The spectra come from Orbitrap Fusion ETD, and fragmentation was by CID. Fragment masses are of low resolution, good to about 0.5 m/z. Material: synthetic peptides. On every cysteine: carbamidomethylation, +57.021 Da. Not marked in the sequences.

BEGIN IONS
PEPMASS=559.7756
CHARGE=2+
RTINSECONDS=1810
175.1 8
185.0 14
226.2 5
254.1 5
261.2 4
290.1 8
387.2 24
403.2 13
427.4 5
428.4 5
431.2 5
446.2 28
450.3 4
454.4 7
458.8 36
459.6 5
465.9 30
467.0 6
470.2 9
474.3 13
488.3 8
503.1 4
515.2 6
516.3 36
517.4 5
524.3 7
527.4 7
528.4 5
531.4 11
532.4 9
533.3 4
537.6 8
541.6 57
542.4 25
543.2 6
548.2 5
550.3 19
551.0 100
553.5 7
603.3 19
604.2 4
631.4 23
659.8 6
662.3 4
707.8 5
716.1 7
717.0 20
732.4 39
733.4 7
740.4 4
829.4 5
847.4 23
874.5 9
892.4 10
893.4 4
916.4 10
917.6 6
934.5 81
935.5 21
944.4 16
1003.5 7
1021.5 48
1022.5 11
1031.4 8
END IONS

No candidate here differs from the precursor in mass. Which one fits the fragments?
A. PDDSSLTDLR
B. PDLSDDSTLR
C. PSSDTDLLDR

Answer: C

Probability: 99%
Annotated peaks:
- 175.1: y1
- 290.1: y2
- 403.2: y3
- 516.3: y4
- 631.4: y5
- 732.4: y6
- 847.4: y7
- 934.5: y8
- 1021.5: y9
- 185.0: b2
- 387.2: b4
- 488.3: b5
- 603.3: b6
- 944.4: b9
- 458.8: y8-H2O²⁺
- 1003.5: y9-H2O
- 254.1: b3-H2O
- 470.2: b5-H2O
- 916.4: y8-H2O or a9
- 551.0: parent-H2O²⁺
- 517.4: y4+i
- 604.2: b6+i
- 733.4: y6+i
- 935.5: y8+i
- 1022.5: y9+i